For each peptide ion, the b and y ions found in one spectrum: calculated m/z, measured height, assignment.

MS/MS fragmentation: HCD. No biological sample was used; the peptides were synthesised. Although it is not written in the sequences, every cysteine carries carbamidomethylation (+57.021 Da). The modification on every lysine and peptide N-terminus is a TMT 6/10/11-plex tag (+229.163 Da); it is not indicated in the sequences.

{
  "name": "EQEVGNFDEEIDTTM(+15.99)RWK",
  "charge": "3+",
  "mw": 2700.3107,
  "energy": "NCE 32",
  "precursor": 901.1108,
  "ms2": [[359.213, 53, "b1"], [359.732, 9, "y3^2"], [376.276, 52, "y1"], [483.773, 5, "y5^2"], [487.271, 29, "b2"], [534.297, 100, "y6^2"], [562.355, 33, "y2"], [591.811, 5, "y7^2"], [616.314, 69, "b3"], [648.353, 19, "y8^2"], [712.874, 8, "y9^2"], [715.382, 57, "b4"], [772.404, 19, "b5"], [777.395, 45, "y10^2"], [886.447, 49, "b6"], [993.975, 16, "y14^2"], [1033.515, 12, "b7"], [1043.509, 11, "y15^2"], [1108.031, 7, "y16^2"], [1148.542, 36, "b8"], [1182.614, 5, "y7"], [1277.585, 9, "b9"], [1406.627, 13, "b10"], [1634.738, 15, "b12"]]
}

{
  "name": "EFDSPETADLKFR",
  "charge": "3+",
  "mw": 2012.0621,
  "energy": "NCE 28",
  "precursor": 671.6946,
  "ms2": [[359.213, 11, "b1"], [396.768, 89, "y4^2"], [540.324, 33, "y7^2"], [621.308, 56, "b3"], [653.372, 11, "y9^2"], [696.888, 100, "y10^2"], [708.340, 22, "b4"], [827.936, 22, "y12^2"], [919.982, 11, "b12^2"], [934.436, 11, "b6"], [1221.547, 11, "b9"]]
}

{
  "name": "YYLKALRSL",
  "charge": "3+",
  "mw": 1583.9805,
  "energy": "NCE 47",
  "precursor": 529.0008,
  "ms2": [[132.102, 14, "y1"], [219.134, 14, "y2"], [375.235, 14, "y3"], [393.234, 57, "b1"], [458.811, 5, "y6^2"], [488.319, 9, "y4"], [513.823, 100, "b4^2"], [515.353, 4, "y7^2"], [549.342, 48, "b5^2"], [556.297, 63, "b2"], [559.356, 14, "y5"], [596.884, 10, "y8^2"], [605.884, 17, "b6^2"], [669.381, 23, "b3"], [916.614, 5, "y6"], [1029.698, 3, "y7"], [1192.761, 2, "y8"]]
}

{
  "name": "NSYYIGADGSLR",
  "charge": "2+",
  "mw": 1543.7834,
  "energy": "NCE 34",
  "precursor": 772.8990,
  "ms2": [[175.119, 23, "y1"], [344.213, 14, "b1"], [431.245, 17, "b2"], [432.257, 100, "y4"], [547.283, 4, "y5"], [594.308, 24, "b3"], [675.342, 12, "y7"], [757.372, 31, "b4"], [788.426, 10, "y8"], [870.456, 18, "b5"], [927.477, 9, "b6"], [951.489, 9, "y9"], [998.514, 7, "b7"], [1113.541, 27, "b8"], [1114.553, 28, "y10"], [1170.563, 3, "b9"], [1201.585, 9, "y11"], [1257.595, 6, "b10"], [1370.679, 3, "b11"]]
}

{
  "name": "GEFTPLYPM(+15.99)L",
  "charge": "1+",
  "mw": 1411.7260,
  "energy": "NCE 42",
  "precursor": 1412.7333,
  "ms2": [[279.137, 8, "y2"], [287.192, 21, "b1"], [376.190, 10, "y3"], [416.234, 100, "b2"], [563.303, 61, "b3"], [664.350, 46, "b4"], [761.403, 6, "b5"], [874.487, 8, "b6"], [1037.551, 1, "b7"]]
}

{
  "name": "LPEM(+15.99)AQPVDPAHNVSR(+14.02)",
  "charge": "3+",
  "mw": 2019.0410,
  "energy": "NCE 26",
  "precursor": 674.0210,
  "ms2": [[189.135, 4, "y1"], [276.167, 2, "y2"], [313.672, 13, "y5^2"], [343.254, 20, "b1"], [397.717, 81, "y7^2"], [455.230, 19, "y8^2"], [489.278, 8, "y4"], [504.765, 2, "y9^2"], [553.291, 100, "y10^2"], [569.350, 15, "b3"], [617.320, 4, "y11^2"], [626.337, 8, "y5"], [697.374, 4, "y6"], [716.385, 35, "b4"], [726.357, 2, "y13^2"], [766.392, 3, "b12^2"], [787.422, 31, "b5"], [794.427, 61, "y7"], [839.404, 8, "y15^2"], [872.948, 2, "b14^2"], [909.454, 34, "y8"], [915.481, 62, "b6"], [916.464, 28, "b15^2"], [1008.522, 8, "y9"], [1105.575, 77, "y10"], [1111.602, 5, "b8"], [1226.629, 14, "b9"]]
}

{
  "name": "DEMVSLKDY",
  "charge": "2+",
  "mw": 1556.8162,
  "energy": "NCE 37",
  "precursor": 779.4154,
  "ms2": [[345.197, 54, "b1"], [474.240, 72, "b2"], [605.280, 88, "b3"], [631.365, 31, "b7^2"], [654.366, 39, "y3"], [688.878, 100, "b8^2"], [704.349, 74, "b4"], [767.450, 24, "y4"], [791.381, 67, "b5"], [854.482, 69, "y5"], [904.465, 32, "b6"], [953.551, 28, "y6"], [1084.591, 26, "y7"], [1213.634, 24, "y8"]]
}

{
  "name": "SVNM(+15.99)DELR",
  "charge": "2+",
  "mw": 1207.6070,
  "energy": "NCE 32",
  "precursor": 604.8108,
  "ms2": [[175.119, 60, "y1"], [288.203, 100, "y2"], [317.202, 11, "b1"], [416.271, 10, "b2"], [417.246, 71, "y3"], [530.314, 11, "b3"], [532.273, 5, "y4"], [677.349, 5, "b4"], [792.376, 32, "b5"], [892.419, 4, "y7"], [921.419, 52, "b6"], [1034.503, 15, "b7"]]
}

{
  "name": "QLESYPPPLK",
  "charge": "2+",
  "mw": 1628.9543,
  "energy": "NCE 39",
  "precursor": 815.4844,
  "ms2": [[358.229, 85, "b1"], [376.276, 51, "y1"], [390.763, 3, "y5^2"], [471.313, 34, "b2"], [489.360, 7, "y2"], [586.413, 59, "y3"], [600.355, 57, "b3"], [683.465, 94, "y4"], [687.387, 75, "b4"], [780.518, 100, "y5"], [850.451, 35, "b5"], [943.581, 5, "y6"], [947.504, 5, "b6"], [1030.613, 2, "y7"], [1159.656, 1, "y8"], [1272.740, 1, "y9"]]
}

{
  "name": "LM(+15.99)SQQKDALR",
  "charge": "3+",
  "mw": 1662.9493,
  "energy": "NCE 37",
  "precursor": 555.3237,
  "ms2": [[175.119, 100, "y1"], [343.254, 17, "b1"], [359.240, 100, "y3"], [544.325, 25, "y7^2"], [587.841, 17, "y8^2"], [653.365, 42, "b7^2"], [688.884, 17, "b8^2"], [745.426, 17, "b9^2"]]
}

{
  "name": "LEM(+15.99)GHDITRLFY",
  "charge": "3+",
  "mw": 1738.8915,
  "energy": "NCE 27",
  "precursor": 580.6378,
  "ms2": [[182.081, 24, "y1"], [329.150, 10, "y2"], [407.210, 48, "b5^2"], [464.723, 100, "b6^2"], [472.297, 19, "b2"], [521.265, 19, "b7^2"], [532.780, 24, "y8^2"], [561.291, 5, "y9^2"], [598.335, 5, "y4"], [619.332, 5, "b3"], [634.808, 5, "y10^2"], [649.840, 5, "b9^2"], [676.354, 14, "b4"], [699.382, 24, "y5"], [706.382, 10, "b10^2"], [779.916, 14, "b11^2"], [812.466, 29, "y6"], [927.493, 57, "y7"]]
}

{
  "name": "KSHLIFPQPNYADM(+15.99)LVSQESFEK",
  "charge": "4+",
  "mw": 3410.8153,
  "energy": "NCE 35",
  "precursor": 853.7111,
  "ms2": [[376.276, 31, "y1"], [406.263, 6, "b3^2"], [427.941, 3, "b7^3"], [462.805, 16, "b4^2"], [470.627, 8, "b8^3"], [505.318, 27, "y2"], [519.347, 30, "b5^2"], [540.992, 6, "b10^3"], [587.428, 1, "b1"], [592.881, 58, "b6^2"], [595.347, 14, "b11^3"], [619.026, 3, "b12^3"], [641.408, 5, "b7^2"], [652.387, 19, "y3"], [657.368, 17, "b13^3"], [674.460, 1, "b2"], [705.437, 100, "b8^2"], [739.419, 39, "y4"], [810.985, 26, "b10^2"], [848.794, 1, "b18^3"], [868.461, 27, "y5"], [892.517, 12, "b11^2"], [924.603, 6, "b4"], [928.035, 10, "b12^2"], [985.549, 23, "b13^2"], [996.520, 9, "y6"], [1037.687, 16, "b5"], [1059.066, 12, "b14^2"], [1083.552, 47, "y7"], [1115.608, 3, "b15^2"], [1165.143, 3, "b16^2"], [1182.620, 12, "y8"], [1184.756, 22, "b6"], [1295.704, 4, "y9"], [1409.867, 6, "b8"]]
}